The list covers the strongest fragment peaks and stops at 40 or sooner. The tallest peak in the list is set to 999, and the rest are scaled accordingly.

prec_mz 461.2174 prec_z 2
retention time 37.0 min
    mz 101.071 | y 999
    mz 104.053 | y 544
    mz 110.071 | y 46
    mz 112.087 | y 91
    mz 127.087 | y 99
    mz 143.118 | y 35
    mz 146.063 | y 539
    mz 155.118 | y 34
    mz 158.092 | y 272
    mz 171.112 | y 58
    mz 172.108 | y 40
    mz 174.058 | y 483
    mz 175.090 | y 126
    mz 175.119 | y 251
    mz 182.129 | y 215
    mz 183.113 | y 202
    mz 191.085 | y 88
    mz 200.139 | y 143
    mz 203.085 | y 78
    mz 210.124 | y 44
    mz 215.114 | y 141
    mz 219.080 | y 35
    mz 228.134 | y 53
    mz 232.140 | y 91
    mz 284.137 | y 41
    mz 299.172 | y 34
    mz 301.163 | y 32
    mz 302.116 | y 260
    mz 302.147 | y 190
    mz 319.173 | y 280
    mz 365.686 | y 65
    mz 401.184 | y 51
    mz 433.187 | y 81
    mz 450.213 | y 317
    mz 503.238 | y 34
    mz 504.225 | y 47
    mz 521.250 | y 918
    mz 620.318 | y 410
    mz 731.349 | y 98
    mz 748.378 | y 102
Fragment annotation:
- y1, 175.119
- y2, 232.140
- y3, 319.173
- y4, 450.213
- y5, 521.250
- y6, 620.318
- y7, 748.378
- b1, 174.058
- b2, 302.116
- b3, 401.184
- y1-NH3, 158.092
- y2-NH3, 215.114
- y3-H2O, 301.163
- y3-NH3, 302.147
- y4-NH3, 433.187
- y5-H2O, 503.238
- y5-NH3, 504.225
- y7-NH3, 731.349
- y7-H2O²⁺, 365.686
- a1, 146.063
- int(VA-CO), 143.118
- int(VA), 171.112
- int(AM-CO), 175.090
- int(MS-CO), 191.085
- int(QV-CO), 200.139
- int(AM), 203.085
- int(MS), 219.080
- int(QV), 228.134
- int(QVA), 299.172
- Imm-Q, 101.071
- Imm-M, 104.053
- Imm-R-NH3, 112.087
Assignment: [+42.0106]-MQVAMSGR
Estimated confidence: 0.99
Elemental formula: C36H64N12O12S2; Calculated mass: 920.4208 Da; Intensity explained: 91%; Bonds covered: 7 of 7; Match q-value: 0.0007; Protein's organism: Capra hircus

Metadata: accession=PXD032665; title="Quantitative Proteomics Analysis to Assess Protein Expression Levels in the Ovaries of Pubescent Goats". Sample from Capra hircus. The sample: strain: Anhui white goat; material: ovary; itraq mix: prepubertal and pubertal ovaries. Digestion was done with trypsin. MS instrument: Q Exactive HF.